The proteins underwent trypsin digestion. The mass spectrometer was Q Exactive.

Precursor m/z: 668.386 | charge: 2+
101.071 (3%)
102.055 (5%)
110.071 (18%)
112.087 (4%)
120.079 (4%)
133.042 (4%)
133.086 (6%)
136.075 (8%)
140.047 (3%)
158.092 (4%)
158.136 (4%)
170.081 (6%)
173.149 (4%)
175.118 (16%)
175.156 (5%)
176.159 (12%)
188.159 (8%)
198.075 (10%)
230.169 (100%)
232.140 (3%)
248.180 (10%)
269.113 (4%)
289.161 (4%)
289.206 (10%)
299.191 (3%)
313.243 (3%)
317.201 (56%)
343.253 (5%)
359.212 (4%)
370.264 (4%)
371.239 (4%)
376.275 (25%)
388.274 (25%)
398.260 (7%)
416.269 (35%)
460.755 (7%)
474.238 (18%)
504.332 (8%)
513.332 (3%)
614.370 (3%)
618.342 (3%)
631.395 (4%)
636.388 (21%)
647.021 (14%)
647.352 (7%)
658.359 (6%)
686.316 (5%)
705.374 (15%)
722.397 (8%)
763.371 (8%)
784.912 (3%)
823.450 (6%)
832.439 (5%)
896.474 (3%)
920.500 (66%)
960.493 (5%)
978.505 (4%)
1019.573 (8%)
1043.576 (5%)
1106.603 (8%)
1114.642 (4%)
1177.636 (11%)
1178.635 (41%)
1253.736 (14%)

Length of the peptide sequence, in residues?
Residues: 7.

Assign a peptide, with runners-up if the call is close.
* (+229.16)-SVPTW(+31.99)QK(+229.16) - 0.90

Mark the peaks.
101.07 [imm. Q], 230.17 [cleaved tag], 289.21 [a1], 317.20 [b1], 376.28 [y1], 388.27 [a2], 398.26 [b2-H2O], 416.27 [b2], 460.76 [y5^2], 504.33 [y2], 614.37 [b4], 705.37 [y3-NH3], 722.40 [y3], 823.45 [y4], 832.44 [b5], 920.50 [y5], 960.49 [b6], 1019.57 [y6]

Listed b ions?
b1, b2, b4, b5 and b6.

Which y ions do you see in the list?
y1, y2, y3, y4, y5 and y6.